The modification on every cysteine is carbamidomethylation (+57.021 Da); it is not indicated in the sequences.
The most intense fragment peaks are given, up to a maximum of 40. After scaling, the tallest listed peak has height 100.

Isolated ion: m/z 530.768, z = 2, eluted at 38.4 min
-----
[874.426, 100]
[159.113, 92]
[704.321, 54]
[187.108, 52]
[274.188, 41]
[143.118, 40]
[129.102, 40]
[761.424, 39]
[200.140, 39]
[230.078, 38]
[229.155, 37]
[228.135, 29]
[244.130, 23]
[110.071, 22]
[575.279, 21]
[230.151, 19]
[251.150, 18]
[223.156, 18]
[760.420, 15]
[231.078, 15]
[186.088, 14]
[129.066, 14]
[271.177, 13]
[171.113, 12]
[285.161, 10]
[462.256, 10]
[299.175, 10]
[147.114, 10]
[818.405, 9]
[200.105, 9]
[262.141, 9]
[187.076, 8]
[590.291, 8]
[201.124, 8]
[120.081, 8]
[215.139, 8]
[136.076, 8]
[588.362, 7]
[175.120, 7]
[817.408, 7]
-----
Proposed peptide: SVGIEADDVR
Probability: 99%
Formula: C43H73N13O18; Monoisotopic mass: 1059.5197 Da; Share of listed intensity explained: 48%; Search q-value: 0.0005; Taxon: Danio rerio; Neutral mass: 1059.521 Da; Termini: one end was not made by the enzyme; Order not shown by the fragments: S1-V2, A6-D8
Peak assignments:
internal-GI-CO	143.118
a2	159.113
internal-GI	171.113
y1	175.120
b2	187.108
b3	244.130
y2	274.188
y5	575.279
y6	704.321
y7	817.408
y8	874.426

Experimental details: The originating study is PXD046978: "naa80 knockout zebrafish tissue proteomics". Sample from Danio rerio. Sample details: material: gut; genotype: wild type. The protease here was trypsin. Fragmentation by HCD; spectra measured on Orbitrap Exploris 480.